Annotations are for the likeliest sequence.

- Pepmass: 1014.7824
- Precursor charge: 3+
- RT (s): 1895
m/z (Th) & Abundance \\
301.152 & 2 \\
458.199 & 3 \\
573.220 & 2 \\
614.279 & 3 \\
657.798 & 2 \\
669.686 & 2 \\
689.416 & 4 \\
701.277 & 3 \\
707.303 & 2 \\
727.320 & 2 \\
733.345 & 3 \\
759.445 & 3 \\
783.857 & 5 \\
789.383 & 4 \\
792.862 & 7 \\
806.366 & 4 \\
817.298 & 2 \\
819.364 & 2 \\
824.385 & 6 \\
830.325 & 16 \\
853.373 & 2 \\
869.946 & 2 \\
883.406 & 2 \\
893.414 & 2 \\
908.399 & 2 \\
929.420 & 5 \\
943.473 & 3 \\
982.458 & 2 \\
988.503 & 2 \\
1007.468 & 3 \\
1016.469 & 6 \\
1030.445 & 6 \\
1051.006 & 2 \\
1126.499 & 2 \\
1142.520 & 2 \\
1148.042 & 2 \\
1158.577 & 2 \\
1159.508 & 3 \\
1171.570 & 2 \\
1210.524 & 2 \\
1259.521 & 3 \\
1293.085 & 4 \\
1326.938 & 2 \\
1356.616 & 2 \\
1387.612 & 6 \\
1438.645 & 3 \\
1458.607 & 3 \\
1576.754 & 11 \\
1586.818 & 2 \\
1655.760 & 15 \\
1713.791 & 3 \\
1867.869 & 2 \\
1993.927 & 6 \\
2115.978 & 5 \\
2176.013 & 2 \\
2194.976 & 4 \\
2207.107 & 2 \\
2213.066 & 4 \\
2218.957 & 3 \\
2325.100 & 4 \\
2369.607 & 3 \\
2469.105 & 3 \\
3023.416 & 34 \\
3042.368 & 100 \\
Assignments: y4 458.199; y5 573.220; y6 701.277; y7 830.325; y9 1030.445; y11 1259.521; y13 1387.612; y17^2 908.399; y22 2218.957; y23^2 1159.508; b8 824.385; b10 982.458; b12 1126.499; b13^2 614.279; b16^2 792.862; b17 1655.760; b23 2213.066; b26^2 1293.085; b7-18 707.303; b8-18 806.366; b13-17 1210.524; b15-18 1438.645; b16-18^2 783.857; b17-18^2 819.364; b19-18^2 883.406; b20-17 1867.869; b24-17 2325.100
Plausible peptides:
#1 AHQTGETVTGSGTQTQAGATQTVEQDSSHQ - fairly confident
Formula: C120H192N40O53; Precursor mass error: -10.0 ppm; Intensity explained: 33%; Bonds covered: 13 of 29; Observed mass: 3041.325 Da

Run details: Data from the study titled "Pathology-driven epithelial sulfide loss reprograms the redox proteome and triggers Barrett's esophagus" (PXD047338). Sampled organism(s): Homo sapiens. Sample conditions: material: esophageal biopsy. Protein cleavage by trypsin. Mass spectrometer used: timsTOF Pro 2.